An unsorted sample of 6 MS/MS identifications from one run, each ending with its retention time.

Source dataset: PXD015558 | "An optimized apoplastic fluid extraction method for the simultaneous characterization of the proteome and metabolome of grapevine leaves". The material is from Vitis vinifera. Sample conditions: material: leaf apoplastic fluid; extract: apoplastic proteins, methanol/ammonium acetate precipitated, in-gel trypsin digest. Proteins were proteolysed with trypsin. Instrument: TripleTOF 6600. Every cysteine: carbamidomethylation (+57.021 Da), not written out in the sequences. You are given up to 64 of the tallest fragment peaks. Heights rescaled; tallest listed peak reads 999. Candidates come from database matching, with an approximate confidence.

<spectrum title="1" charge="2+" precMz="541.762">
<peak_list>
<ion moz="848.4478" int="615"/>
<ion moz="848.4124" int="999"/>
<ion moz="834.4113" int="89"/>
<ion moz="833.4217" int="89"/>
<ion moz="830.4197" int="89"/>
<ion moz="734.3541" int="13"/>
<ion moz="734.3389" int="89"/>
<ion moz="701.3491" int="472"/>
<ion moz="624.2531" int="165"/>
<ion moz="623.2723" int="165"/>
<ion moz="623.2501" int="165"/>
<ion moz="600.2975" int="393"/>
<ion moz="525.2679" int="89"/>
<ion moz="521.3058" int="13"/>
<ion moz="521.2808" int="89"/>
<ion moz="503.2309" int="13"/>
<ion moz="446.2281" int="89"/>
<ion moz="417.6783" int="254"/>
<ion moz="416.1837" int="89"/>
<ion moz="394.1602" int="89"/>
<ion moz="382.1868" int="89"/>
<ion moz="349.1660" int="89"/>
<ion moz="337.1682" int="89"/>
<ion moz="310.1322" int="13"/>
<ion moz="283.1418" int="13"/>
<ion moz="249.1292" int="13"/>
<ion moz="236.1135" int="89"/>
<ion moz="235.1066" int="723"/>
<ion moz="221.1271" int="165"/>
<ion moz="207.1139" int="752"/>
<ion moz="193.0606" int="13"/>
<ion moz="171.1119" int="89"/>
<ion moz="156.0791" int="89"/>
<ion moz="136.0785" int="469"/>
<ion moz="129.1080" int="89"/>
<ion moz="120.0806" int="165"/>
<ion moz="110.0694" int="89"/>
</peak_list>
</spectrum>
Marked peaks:
y8 848.4124
a2 207.1139
b2 235.1066
y7 701.3491
imm. Y 136.0785
y6 600.2975
imm. F 120.0806
b2 M+1 236.1135
y3 349.1660
b3 382.1868
y4 446.2281
y5-H2O 525.2679
y8-H2O 830.4197
b7 734.3541
Putative IDs:
1. AYFTGPPDSK 99%
Elution time: 26.2 minutes

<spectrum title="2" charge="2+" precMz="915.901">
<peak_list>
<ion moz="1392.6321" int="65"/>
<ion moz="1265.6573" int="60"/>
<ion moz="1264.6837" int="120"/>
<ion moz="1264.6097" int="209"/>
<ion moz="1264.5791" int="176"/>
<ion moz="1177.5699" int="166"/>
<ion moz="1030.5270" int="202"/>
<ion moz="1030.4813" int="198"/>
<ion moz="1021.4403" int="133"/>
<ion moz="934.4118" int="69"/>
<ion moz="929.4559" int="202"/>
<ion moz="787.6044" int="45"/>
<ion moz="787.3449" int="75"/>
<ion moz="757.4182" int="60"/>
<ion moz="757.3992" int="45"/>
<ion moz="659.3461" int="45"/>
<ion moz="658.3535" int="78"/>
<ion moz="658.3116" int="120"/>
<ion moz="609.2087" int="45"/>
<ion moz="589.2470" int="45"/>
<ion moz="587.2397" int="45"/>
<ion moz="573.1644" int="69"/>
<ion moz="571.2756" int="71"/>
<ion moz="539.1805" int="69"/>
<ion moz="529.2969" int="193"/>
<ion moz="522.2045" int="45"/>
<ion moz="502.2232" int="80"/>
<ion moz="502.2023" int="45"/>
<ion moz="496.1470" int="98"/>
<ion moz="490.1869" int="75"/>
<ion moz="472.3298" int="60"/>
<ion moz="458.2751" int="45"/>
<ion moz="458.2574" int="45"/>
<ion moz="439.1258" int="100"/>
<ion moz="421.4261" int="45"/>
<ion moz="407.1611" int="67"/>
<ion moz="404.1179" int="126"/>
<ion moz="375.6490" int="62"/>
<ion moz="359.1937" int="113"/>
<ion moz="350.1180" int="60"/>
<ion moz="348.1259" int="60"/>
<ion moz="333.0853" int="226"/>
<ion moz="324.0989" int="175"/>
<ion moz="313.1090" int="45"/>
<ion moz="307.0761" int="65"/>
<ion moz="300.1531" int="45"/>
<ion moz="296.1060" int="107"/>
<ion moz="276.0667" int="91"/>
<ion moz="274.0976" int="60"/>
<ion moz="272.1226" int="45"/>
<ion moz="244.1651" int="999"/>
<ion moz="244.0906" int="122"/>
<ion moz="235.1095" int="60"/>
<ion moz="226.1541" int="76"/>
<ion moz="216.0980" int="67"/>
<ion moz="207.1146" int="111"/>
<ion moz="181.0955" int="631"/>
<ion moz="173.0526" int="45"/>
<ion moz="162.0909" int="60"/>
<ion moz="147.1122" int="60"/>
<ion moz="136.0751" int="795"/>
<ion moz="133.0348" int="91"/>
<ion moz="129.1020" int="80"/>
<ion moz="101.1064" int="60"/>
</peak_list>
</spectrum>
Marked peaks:
y2 244.1651
imm. Y 136.0751
internal CDG 333.0853
y12 1264.6097
y9 929.4559
y10 1030.5270
y5 529.2969
b2 324.0989
y11 1177.5699
internal CDGA 404.1179
internal DGA 244.0906
y3 359.1937
internal SF-CO 207.1146
a2 296.1060
b3 439.1258
b4 496.1470
internal CD 276.0667
y1-H2O 129.1020
y6 658.3535
y2-H2O 226.1541
internal GAS 216.0980
y14 1392.6321
imm. K 101.1064
y1 147.1122
internal SF 235.1095
internal TGD 274.0976
y7 757.4182
internal DG 173.0526
internal GDV 272.1226
internal VEA 300.1531
y4 458.2574
y6 M+1 659.3461
Putative IDs:
1. YCDGASFTGDVEAVDPK 99%
Elution time: 38.3 minutes

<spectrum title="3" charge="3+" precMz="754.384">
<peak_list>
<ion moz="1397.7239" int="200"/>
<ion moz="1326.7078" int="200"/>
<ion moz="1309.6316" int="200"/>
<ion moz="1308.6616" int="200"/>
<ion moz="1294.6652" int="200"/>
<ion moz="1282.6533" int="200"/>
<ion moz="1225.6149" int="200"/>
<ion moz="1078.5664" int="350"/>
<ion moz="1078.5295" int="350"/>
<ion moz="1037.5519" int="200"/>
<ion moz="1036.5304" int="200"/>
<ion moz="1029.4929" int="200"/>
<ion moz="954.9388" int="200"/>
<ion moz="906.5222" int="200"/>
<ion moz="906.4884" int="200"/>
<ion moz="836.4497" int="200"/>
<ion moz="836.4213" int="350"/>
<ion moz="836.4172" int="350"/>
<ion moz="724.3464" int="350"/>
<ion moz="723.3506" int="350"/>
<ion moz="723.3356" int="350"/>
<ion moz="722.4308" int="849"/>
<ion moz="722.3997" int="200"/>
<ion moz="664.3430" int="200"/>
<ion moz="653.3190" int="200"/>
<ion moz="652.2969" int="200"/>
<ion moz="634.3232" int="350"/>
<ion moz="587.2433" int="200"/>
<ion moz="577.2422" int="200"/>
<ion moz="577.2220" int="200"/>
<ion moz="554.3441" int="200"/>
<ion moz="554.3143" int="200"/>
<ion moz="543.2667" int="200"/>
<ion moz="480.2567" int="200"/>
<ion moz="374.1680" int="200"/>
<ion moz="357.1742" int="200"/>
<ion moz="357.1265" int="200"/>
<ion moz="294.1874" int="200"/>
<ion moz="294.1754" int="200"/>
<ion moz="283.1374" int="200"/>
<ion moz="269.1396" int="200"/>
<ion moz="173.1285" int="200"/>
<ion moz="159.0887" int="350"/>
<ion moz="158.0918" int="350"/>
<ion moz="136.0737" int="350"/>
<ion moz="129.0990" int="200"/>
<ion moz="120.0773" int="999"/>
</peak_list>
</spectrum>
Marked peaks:
b7 722.4308
y5-H2O 634.3232
y6 723.3506
y7 836.4213
b11 1078.5664
y1-H2O 129.0990
y2 294.1754
internal LAGD 357.1742
y3 480.2567
b5 554.3441
y5 652.2969
b9 906.5222
y9 1036.5304
b12 1225.6149
b13-H2O 1308.6616
b13 1326.7078
Putative IDs:
1. IPVPFPAPSGDFTVLAGDWFK 90%
Elution time: 72.3 minutes

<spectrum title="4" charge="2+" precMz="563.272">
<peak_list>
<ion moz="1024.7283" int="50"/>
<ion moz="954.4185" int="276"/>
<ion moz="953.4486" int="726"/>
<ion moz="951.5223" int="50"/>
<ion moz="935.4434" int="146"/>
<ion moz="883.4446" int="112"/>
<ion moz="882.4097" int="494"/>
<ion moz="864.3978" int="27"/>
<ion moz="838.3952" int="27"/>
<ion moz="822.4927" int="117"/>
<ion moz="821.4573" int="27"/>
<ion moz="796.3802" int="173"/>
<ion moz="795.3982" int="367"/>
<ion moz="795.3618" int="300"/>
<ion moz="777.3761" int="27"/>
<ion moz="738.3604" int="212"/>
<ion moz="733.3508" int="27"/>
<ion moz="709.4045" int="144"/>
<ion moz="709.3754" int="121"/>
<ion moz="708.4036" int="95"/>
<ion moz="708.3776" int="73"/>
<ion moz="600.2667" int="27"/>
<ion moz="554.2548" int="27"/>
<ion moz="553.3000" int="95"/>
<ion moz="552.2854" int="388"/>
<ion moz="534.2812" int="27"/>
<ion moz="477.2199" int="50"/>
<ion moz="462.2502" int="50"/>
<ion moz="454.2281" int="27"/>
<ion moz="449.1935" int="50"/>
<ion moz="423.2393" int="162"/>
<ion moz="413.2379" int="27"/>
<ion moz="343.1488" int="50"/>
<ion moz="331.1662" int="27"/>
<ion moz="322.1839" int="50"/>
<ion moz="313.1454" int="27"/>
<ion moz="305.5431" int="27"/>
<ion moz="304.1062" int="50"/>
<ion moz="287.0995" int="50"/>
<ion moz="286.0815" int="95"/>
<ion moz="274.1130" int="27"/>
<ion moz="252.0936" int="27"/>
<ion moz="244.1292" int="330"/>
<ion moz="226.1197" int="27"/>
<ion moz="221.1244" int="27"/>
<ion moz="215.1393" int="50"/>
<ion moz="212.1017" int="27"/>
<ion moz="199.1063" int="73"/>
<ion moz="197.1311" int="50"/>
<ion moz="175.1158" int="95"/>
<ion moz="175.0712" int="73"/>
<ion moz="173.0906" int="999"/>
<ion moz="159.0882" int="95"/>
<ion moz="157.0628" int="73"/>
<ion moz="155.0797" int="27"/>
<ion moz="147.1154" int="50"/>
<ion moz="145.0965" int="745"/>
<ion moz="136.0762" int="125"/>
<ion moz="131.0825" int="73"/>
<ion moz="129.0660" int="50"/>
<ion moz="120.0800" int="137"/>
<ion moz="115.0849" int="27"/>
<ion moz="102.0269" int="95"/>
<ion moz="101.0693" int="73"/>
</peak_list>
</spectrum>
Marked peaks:
b2 173.0906
a2 145.0965
y8 953.4486
y7 882.4097
y4 552.2854
b3 244.1292
y6 795.3618
y5 738.3604
y3 423.2393
y8-H2O 935.4434
imm. F 120.0800
y1 175.1158
y2 322.1839
y8^2 477.2199
b2-H2O 155.0797
b3-H2O 226.1197
b4-H2O 313.1454
b4 331.1662
y4-H2O 534.2812
prec-H2O^2 554.2548
y6-H2O 777.3761
y7-H2O 864.3978
Putative IDs:
1. TAASGWETFR 99%
Elution time: 34.0 minutes

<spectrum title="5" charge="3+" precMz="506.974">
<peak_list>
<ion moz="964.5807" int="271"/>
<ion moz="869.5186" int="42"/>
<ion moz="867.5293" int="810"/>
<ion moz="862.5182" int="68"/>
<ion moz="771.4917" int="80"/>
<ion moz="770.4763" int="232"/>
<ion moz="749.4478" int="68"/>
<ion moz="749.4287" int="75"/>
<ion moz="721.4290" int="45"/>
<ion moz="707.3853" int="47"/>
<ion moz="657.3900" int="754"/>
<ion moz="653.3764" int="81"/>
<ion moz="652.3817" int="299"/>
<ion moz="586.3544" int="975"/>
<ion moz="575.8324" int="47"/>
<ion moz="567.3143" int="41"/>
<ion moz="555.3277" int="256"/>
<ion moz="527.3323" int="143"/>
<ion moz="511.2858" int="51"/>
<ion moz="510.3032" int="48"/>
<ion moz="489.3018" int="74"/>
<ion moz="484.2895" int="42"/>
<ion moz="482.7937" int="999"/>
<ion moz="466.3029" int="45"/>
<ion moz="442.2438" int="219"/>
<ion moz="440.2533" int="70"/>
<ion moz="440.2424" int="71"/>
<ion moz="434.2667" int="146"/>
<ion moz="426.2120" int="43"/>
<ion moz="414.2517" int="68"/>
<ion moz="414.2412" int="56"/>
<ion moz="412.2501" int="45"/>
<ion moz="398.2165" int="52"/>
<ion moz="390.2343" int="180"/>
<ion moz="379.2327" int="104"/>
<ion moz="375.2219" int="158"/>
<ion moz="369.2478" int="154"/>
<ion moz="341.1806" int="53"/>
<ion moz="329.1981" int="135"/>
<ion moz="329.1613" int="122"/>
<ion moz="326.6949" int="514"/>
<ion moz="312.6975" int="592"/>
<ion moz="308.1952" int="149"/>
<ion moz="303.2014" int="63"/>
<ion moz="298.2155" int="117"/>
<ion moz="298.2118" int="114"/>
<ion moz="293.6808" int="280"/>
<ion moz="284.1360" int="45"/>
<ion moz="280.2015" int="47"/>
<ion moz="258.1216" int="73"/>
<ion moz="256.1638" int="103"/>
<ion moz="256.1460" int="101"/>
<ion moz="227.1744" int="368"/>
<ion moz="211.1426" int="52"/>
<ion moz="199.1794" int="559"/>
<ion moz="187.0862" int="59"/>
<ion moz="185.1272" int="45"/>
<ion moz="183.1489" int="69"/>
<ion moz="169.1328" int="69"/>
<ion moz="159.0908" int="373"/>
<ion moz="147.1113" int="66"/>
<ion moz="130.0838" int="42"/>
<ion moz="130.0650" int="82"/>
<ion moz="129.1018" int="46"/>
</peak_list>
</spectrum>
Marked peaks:
y10^2 482.7937
y6 586.3544
y9 867.5293
y7 657.3900
a2 199.1794
imm. W 159.0908
b2 227.1744
b6 652.3817
y6^2 293.6808
y10 964.5807
b5 555.3277
y8 770.4763
internal LAAW 442.2438
y4 390.2343
b4 369.2478
internal PPI 308.1952
y9^2 434.2667
a5 527.3323
y7^2 329.1981
internal AAW 329.1613
b3 298.2118
internal PPIA 379.2327
internal LAA 256.1638
internal WP-CO 256.1460
b6 M+1 653.3764
y8 M+1 771.4917
b7 749.4287
y5 489.3018
internal AW 258.1216
internal PVSGV 440.2533
internal PI-CO 183.1489
b8 862.5182
y1 147.1113
y3 303.2014
internal PVSG 341.1806
internal PI 211.1426
y11^2 575.8324
b3-H2O 280.2015
y1-H2O 129.1018
internal WP 284.1360
a7 721.4290
internal LA 185.1272
internal AAWP 426.2120
y1-NH3 130.0838
y11-NH3^2 567.3143
Putative IDs:
1. ILAAWPPIAPVSGVK 99%
Elution time: 51.7 minutes

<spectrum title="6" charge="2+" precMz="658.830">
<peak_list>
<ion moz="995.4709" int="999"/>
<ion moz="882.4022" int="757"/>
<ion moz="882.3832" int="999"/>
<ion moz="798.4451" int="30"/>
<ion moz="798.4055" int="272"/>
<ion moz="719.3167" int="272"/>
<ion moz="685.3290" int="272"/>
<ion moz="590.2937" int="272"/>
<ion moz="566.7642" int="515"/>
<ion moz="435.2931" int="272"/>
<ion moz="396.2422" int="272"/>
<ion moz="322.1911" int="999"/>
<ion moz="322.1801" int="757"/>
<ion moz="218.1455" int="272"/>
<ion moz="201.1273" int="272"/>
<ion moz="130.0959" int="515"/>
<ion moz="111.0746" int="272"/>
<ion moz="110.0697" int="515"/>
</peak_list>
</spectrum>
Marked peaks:
b3 322.1911
y8 882.3832
y9 995.4709
imm. H 110.0697
y10^2 566.7642
y2-NH3 201.1273
y2 218.1455
y6 590.2937
y7 719.3167
b7 798.4055
Putative IDs:
1. LAHLYEAGEDAK 99%
Elution time: 21.5 minutes